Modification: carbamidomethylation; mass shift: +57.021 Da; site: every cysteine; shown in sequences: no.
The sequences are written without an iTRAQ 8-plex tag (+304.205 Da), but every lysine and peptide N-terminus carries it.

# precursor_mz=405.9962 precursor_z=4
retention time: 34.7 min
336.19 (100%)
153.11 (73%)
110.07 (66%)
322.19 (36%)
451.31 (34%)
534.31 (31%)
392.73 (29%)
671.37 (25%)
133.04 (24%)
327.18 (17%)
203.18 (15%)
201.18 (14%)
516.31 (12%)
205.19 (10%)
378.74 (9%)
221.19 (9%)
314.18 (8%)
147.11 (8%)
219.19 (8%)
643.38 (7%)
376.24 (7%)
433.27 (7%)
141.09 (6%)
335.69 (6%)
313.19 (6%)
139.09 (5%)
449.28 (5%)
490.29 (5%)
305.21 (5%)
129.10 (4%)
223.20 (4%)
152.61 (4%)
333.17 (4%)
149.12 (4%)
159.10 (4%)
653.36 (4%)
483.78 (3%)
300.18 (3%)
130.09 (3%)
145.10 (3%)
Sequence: AGTHILCIK - 0.99
Modified residues: only the fixed ones | Molecular formula: C58[13C]14H125N19[15N]2O18S | Calculated mass: 1619.9643 Da | Intensity explained: 58% | Bond coverage: 7 of 8 | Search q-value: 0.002 | Organism: Capra hircus | Neutral mass: 1619.956 Da | Order taken from the database: C7-I8
Ion assignments:
- imm(H), 110.07
- imm(C(cam)), 133.04
- tag ion, 305.21
- b4-H2O++, 327.18
- b4++, 336.19
- b1, 376.24
- b5++, 392.73
- b2, 433.27
- b6++, 449.28
- y1, 451.31
- b3-H2O, 516.31
- b3, 534.31
- b4-H2O, 653.36
- b4, 671.37

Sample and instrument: Species of origin: Capra hircus. Experimental condition: strain: Anhui white goat; material: ovary; itraq mix: prepubertal and pubertal ovaries. The protein sample was treated with trypsin for digestion. Which instrument? Q Exactive HF.